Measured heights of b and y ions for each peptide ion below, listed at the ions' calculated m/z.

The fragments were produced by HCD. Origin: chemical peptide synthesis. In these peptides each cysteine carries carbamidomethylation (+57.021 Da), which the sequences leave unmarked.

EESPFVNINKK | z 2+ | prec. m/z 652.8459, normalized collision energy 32
BEGIN PEAKS
mz[147.113] = 192 "y1"
mz[259.092] = 355 "b2"
mz[275.208] = 107 "y2"
mz[346.124] = 79 "b3"
mz[358.227] = 10 "y6²⁺"
mz[389.251] = 229 "y3"
mz[431.761] = 86 "y7²⁺"
mz[480.287] = 1000 "y8²⁺"
mz[502.335] = 143 "y4"
mz[523.803] = 580 "y9²⁺"
mz[588.325] = 33 "y10²⁺"
mz[590.246] = 16 "b5"
mz[616.378] = 558 "y5"
mz[689.314] = 16 "b6"
mz[715.446] = 469 "y6"
mz[803.357] = 6 "b7"
mz[862.515] = 350 "y7"
mz[916.441] = 8 "b8"
mz[959.567] = 648 "y8"
mz[1046.599] = 251 "y9"
mz[1158.579] = 13 "b10"
mz[1175.642] = 11 "y10"
END PEAKS

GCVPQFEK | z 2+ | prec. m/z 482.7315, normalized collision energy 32
BEGIN PEAKS
mz[147.113] = 74 "y1"
mz[218.059] = 724 "b2"
mz[276.155] = 25 "y2"
mz[317.128] = 43 "b3"
mz[324.671] = 53 "y5²⁺"
mz[423.224] = 230 "y3"
mz[551.282] = 47 "y4"
mz[648.335] = 1000 "y5"
mz[747.404] = 202 "y6"
END PEAKS

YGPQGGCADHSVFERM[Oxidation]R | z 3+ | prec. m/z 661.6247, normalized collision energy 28
BEGIN PEAKS
mz[175.119] = 13 "y1"
mz[221.092] = 55 "b2"
mz[239.631] = 10 "y3²⁺"
mz[318.145] = 13 "b3"
mz[446.203] = 64 "b4"
mz[503.225] = 13 "b5"
mz[539.267] = 236 "y8²⁺"
mz[596.780] = 23 "y9²⁺"
mz[712.314] = 53 "y11²⁺"
mz[740.825] = 221 "y12²⁺"
mz[769.335] = 1000 "y13²⁺"
mz[833.365] = 251 "y14²⁺"
mz[881.891] = 140 "y15²⁺"
mz[906.341] = 13 "b9"
mz[910.402] = 118 "y16²⁺"
mz[1077.526] = 11 "y8"
END PEAKS

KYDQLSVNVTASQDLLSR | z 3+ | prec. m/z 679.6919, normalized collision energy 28
BEGIN PEAKS
mz[175.119] = 120 "y1"
mz[262.151] = 237 "y2"
mz[375.235] = 188 "y3"
mz[409.722] = 95 "y7²⁺"
mz[417.721] = 35 "b7²⁺"
mz[445.241] = 57 "y8²⁺"
mz[474.743] = 152 "b8²⁺"
mz[488.319] = 209 "y4"
mz[495.764] = 67 "y9²⁺"
mz[524.277] = 218 "b9²⁺"
mz[535.251] = 71 "b4"
mz[545.299] = 32 "y10²⁺"
mz[574.801] = 264 "b10²⁺"
mz[603.346] = 450 "y5"
mz[610.320] = 35 "b11²⁺"
mz[648.335] = 241 "b5"
mz[653.836] = 42 "b12²⁺"
mz[731.405] = 395 "y6"
mz[735.367] = 219 "b6"
mz[775.378] = 40 "b14²⁺"
mz[818.437] = 1000 "y7"
mz[834.436] = 295 "b7"
mz[889.474] = 832 "y8"
mz[948.479] = 580 "b8"
mz[990.521] = 743 "y9"
mz[1047.547] = 260 "b9"
mz[1089.590] = 59 "y10"
mz[1148.595] = 74 "b10"
mz[1203.633] = 65 "y11"
END PEAKS

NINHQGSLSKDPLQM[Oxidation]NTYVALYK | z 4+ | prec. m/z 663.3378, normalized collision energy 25
BEGIN PEAKS
mz[147.113] = 263 "y1"
mz[228.134] = 337 "b2"
mz[310.176] = 348 "y2"
mz[376.178] = 130 "b7²⁺"
mz[378.718] = 58 "y6²⁺"
mz[423.260] = 156 "y3"
mz[479.236] = 69 "b4"
mz[494.297] = 400 "y4"
mz[511.599] = 137 "b14³⁺"
mz[540.283] = 86 "b10²⁺"
mz[559.781] = 213 "y9²⁺"
mz[560.611] = 187 "b15³⁺"
mz[593.366] = 616 "y5"
mz[596.306] = 61 "y15³⁺"
mz[597.797] = 295 "b11²⁺"
mz[607.295] = 210 "b5"
mz[623.810] = 95 "y10²⁺"
mz[632.307] = 491 "b17³⁺"
mz[646.323] = 381 "b12²⁺"
mz[702.865] = 720 "b13²⁺"
mz[751.348] = 196 "b7"
mz[756.429] = 1000 "y6"
mz[766.894] = 483 "b14²⁺"
mz[808.406] = 292 "y21³⁺"
mz[840.412] = 150 "b15²⁺"
mz[850.440] = 116 "y14²⁺"
mz[857.477] = 359 "y7"
mz[864.432] = 160 "b8"
mz[893.956] = 133 "y15²⁺"
mz[897.434] = 113 "b16²⁺"
mz[951.464] = 102 "b9"
mz[971.520] = 390 "y8"
mz[1118.555] = 154 "y9"
END PEAKS

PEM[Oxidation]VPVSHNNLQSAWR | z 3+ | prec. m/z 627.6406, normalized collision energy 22
BEGIN PEAKS
mz[227.103] = 201 "b2"
mz[374.138] = 192 "b3"
mz[447.213] = 114 "b8²⁺"
mz[473.206] = 239 "b4"
mz[504.234] = 158 "b9²⁺"
mz[519.267] = 126 "y4"
mz[561.256] = 156 "b10²⁺"
mz[563.281] = 106 "y9²⁺"
mz[606.797] = 89 "y10²⁺"
mz[617.798] = 141 "b11²⁺"
mz[647.326] = 204 "y5"
mz[681.827] = 92 "b12²⁺"
mz[704.858] = 1000 "y12²⁺"
mz[725.343] = 28 "b13²⁺"
mz[754.392] = 275 "y13²⁺"
mz[760.410] = 109 "y6"
mz[827.910] = 718 "y14²⁺"
mz[874.453] = 50 "y7"
mz[892.431] = 280 "y15²⁺"
mz[988.496] = 113 "y8"
END PEAKS

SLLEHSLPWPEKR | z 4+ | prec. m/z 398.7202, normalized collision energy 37
BEGIN PEAKS
mz[175.119] = 530 "y1"
mz[201.123] = 90 "b2"
mz[265.158] = 161 "y4²⁺"
mz[303.214] = 495 "y2"
mz[432.257] = 174 "y3"
mz[529.309] = 1000 "y4"
mz[575.312] = 32 "y9²⁺"
mz[580.309] = 130 "b5"
mz[715.389] = 70 "y5"
mz[812.441] = 147 "y6"
mz[1012.557] = 34 "y8"
END PEAKS

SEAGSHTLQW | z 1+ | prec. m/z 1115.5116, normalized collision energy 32
BEGIN PEAKS
mz[569.231] = 644 "b6"
mz[670.279] = 1000 "b7"
mz[684.346] = 156 "y5"
mz[783.363] = 579 "b8"
mz[899.437] = 118 "y8"
mz[911.422] = 675 "b9"
END PEAKS

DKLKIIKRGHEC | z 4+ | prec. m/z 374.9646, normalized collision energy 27
BEGIN PEAKS
mz[179.048] = 619 "y1"
mz[243.158] = 32 "b4²⁺"
mz[244.129] = 204 "b2"
mz[299.700] = 93 "b5²⁺"
mz[300.489] = 34 "y7³⁺"
mz[308.091] = 44 "y2"
mz[338.183] = 169 "y8³⁺"
mz[357.213] = 226 "b3"
mz[380.882] = 21 "y9³⁺"
mz[393.687] = 203 "y6²⁺"
mz[397.256] = 280 "b10³⁺"
mz[418.576] = 310 "y10³⁺"
mz[440.270] = 417 "b11³⁺"
mz[450.229] = 1000 "y7²⁺"
mz[461.275] = 132 "y11³⁺"
mz[485.308] = 120 "b4"
mz[506.771] = 644 "y8²⁺"
mz[570.819] = 160 "y9²⁺"
mz[595.380] = 66 "b10²⁺"
mz[598.392] = 25 "b5"
mz[627.361] = 38 "y10²⁺"
mz[658.273] = 23 "y5"
mz[786.368] = 67 "y6"
mz[899.452] = 24 "y7"
END PEAKS